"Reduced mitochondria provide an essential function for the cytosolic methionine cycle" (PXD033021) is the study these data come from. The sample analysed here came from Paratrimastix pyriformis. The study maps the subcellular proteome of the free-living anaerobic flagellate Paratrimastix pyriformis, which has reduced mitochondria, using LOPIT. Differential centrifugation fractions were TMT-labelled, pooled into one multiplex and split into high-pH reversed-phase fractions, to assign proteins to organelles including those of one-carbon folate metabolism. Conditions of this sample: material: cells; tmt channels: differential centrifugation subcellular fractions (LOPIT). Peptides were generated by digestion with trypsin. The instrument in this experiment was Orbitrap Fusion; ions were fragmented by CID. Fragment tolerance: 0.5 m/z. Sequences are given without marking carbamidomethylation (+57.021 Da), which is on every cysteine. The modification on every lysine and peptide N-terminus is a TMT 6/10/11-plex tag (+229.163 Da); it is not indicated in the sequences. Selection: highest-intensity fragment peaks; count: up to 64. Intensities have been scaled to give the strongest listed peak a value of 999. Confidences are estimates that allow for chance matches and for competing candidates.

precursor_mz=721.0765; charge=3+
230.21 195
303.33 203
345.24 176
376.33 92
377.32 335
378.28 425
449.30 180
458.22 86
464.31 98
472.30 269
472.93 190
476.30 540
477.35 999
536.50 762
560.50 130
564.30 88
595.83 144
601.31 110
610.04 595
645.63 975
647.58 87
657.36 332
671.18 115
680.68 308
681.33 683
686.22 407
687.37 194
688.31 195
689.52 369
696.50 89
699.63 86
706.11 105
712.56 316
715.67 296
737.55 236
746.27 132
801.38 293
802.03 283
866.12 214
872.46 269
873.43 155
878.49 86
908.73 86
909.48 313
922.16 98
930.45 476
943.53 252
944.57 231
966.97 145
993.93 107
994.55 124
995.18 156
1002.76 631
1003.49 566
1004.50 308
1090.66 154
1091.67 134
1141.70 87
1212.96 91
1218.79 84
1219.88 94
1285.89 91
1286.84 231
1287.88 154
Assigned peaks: 303.33 y2 +QR, 560.50 y4 +QE, 688.31 y5 +Q, 801.38 y6 +L, 872.46 y7 +A, 1090.66 y9 +FA, 909.48 y13++, 345.24 b1 +D, 536.50 b5++, 645.63 b7++ +FA, 681.33 b8++ +A, 737.55 b9++ +L, 930.45 b12++ +QQE, 994.55 b13++ +Q, 472.30 y8++ or b4++, 610.04 y10++ or b6++, 943.53 y8 or b4, 1218.79 b6 or y10, 873.43 y7 isotope, 1091.67 y9 isotope
Assignment: DKLQQFAALQQEQR
Confidence: 99%
Precursor error: +0.9 ppm
Explained intensity: 39%
Organism: Paratrimastix pyriformis
Neutral mass: 2160.208 Da
Residues whose order the peaks leave open: K2-Q5, F6-A7, Q11-E12